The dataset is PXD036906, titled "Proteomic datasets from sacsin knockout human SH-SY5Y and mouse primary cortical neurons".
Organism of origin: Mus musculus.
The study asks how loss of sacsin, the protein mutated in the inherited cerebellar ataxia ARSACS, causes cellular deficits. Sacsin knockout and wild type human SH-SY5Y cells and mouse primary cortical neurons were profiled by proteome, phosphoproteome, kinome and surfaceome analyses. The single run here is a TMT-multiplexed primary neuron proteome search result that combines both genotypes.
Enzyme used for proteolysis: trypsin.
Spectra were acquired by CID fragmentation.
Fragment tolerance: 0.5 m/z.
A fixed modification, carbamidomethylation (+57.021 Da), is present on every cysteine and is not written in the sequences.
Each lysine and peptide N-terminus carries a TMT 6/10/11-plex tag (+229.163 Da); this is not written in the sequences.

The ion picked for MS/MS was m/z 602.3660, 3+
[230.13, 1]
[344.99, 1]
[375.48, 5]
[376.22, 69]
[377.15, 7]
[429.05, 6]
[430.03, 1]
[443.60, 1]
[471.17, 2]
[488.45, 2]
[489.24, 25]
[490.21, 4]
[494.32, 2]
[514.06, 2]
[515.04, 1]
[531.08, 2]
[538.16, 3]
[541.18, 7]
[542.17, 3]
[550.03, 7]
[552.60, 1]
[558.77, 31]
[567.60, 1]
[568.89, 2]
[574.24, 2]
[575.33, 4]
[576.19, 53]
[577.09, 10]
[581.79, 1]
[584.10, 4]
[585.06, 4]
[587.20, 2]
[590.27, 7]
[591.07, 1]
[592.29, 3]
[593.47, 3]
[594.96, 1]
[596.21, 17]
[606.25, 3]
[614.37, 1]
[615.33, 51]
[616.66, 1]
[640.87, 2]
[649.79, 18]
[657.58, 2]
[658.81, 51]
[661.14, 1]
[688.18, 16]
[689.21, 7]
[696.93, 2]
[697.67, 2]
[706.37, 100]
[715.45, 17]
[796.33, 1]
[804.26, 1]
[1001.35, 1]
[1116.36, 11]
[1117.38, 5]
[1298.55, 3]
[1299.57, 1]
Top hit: LVVFPTDDISLK, confident, 99%
Formula: C79[13C]8H143N15[15N]2O23
Matched intensity: 83%
Bond coverage: 6 of 11
Precursor neutral mass: 1804.076 Da
Peak labels:
376.22 y1
377.15 y1 M+1
489.24 y2
490.21 y2 M+1
541.18 b3
542.17 b3 M+1
558.77 b8^2
576.19 y3
577.09 y3 M+1
596.21 precursor-H2O^3
606.25 b9-H2O^2
615.33 b9^2
649.79 b10-H2O^2
658.81 b10^2
688.18 b4
706.37 b11-H2O^2
715.45 b11^2
1116.36 b8
1298.55 b10-H2O
1299.57 b10-H2O M+1